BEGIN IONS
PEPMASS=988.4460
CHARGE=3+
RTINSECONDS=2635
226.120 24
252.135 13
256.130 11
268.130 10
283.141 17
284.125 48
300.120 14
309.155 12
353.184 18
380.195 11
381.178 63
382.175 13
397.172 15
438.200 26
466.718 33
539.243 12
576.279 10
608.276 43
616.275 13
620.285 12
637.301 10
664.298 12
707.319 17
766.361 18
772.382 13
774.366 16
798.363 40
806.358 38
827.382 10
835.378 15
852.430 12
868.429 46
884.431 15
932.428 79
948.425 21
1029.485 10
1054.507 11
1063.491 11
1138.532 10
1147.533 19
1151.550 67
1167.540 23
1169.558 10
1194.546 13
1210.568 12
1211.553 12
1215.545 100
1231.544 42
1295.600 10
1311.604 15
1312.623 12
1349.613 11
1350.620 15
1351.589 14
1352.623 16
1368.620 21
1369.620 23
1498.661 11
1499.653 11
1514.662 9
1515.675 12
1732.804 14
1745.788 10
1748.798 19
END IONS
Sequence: no reliable match

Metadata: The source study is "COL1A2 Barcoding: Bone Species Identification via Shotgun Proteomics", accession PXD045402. The peptides come from proteins digested with trypsin. The peptide ions were fragmented by HCD; the mass spectrometer was Q Exactive.